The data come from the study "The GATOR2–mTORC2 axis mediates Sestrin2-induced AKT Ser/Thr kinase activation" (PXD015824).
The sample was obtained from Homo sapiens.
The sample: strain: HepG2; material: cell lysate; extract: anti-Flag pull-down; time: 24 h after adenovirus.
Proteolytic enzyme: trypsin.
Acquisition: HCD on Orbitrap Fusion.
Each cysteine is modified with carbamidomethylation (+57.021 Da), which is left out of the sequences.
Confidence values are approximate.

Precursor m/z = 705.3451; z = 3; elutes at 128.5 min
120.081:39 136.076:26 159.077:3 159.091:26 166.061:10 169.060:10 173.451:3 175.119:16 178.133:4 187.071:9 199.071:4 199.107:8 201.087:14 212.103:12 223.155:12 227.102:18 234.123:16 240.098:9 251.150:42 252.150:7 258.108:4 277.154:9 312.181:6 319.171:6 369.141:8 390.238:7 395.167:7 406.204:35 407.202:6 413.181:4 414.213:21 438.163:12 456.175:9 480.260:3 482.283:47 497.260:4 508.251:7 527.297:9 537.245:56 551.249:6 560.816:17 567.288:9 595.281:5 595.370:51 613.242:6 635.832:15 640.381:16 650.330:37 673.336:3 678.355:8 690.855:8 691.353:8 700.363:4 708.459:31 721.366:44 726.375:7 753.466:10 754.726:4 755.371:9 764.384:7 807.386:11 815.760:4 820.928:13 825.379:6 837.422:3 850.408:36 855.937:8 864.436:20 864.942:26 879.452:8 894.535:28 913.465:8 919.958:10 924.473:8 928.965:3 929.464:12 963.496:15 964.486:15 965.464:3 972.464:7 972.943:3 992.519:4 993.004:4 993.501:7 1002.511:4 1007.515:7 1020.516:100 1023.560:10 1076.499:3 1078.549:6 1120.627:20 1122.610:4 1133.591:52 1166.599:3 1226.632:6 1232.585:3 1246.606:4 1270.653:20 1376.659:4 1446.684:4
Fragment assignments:
175.119 → y1 +R
319.171 → y3 +SG
406.204 → y4 +S
537.245 → y5 +M
650.330 → y6 +L
721.366 → y7 +A
850.408 → y8 +E
963.496 → y9 +L
1020.516 → y10 +G
1133.591 → y11 +L
1270.653 → y12 +H
635.832 → y12^2
764.384 → y14^2 +EQ
820.928 → y15^2 +L
864.436 → y16^2 +S
928.965 → y17^2 +E
964.486 → y18^2 +A
993.004 → y19^2 +G
187.071 → b2 +EG
258.108 → b3 +A
1002.511 → y10-H2O
690.855 → y13-H2O^2
691.353 → y13-NH3^2
755.371 → y14-H2O^2
855.937 → y16-NH3^2
919.958 → y17-H2O^2
169.060 → b2-H2O
240.098 → b3-H2O
369.141 → b4-H2O
456.175 → b5-H2O
1076.499 → b10-H2O
1246.606 → b12-H2O
1446.684 → b14-H2O
159.077 → a2
201.087 → internal-AE
223.155 → internal-HL-CO
251.150 → internal-HL
395.167 → internal-EQH
508.251 → internal-LEQH
864.942 → y16^2 iso1
993.501 → y19^2 iso1
Putative peptide: EGAESLEQHLGLEALMSSGR (99%)
Modified residues: none; Monoisotopic mass: 2113.0110 Da; Precursor mass error: +1.2 ppm; Share of listed intensity explained: 53%; Backbone bonds with an ion: 17 of 19; Protein: Sestrin-2 (SESN2, P58004); Residues: 56-75; Measured neutral mass: 2113.013 Da